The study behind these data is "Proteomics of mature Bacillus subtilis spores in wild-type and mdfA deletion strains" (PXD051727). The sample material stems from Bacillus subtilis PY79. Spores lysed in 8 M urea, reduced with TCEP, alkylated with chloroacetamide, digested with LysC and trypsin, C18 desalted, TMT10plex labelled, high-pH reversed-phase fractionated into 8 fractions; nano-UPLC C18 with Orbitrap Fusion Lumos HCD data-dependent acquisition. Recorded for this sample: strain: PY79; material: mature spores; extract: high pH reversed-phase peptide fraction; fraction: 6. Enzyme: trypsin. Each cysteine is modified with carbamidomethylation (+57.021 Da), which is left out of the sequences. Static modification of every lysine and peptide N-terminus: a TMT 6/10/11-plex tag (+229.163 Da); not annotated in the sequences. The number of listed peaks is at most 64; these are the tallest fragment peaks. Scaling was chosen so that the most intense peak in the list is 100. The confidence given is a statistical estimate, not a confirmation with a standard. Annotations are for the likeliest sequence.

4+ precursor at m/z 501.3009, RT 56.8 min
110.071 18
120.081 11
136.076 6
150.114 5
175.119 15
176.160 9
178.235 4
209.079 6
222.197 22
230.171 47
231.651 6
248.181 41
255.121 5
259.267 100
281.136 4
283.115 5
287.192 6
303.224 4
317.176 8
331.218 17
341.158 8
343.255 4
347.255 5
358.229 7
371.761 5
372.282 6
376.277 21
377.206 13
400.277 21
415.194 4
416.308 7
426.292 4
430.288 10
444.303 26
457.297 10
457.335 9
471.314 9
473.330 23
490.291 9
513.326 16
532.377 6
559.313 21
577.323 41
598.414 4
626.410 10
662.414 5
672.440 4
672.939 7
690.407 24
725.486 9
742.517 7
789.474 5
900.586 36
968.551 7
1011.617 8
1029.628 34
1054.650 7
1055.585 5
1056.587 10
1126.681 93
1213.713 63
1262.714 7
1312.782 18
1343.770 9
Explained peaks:
y_1 +R 175.119
y_2 +K 532.377
y_4 +PI 742.517
y_4²⁺ 371.761
y_6 +SA 900.586
y_7 +E 1029.628
y_8 +P 1126.681
y_9 +S 1213.713
y_10 +V 1312.782
b_1 +M[Oxidation] 377.206
b_2 +I 490.291
b_3 +S 577.323
b_4 +I 690.407
b_5 +V 789.474
y_4-NH3 725.486
y_7-H2O 1011.617
b_2-CH4SO 426.292
b_3-CH4SO 513.326
b_3-H2O 559.313
b_4-CH4SO 626.410
a_4 662.414
cleaved tag 230.171
Hits:
* M[Oxidation]ISIVSPESAPIKR	secure
Formula: C83[13C]8H158N20[15N]2O25S; Cleavages seen: 11 of 13; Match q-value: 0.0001; Protein: Extracellular matrix regulatory protein A (remA, Q7WY72); Protein positions: 19-32; Order not fixed by the main ion series: S9-A10, P11-I12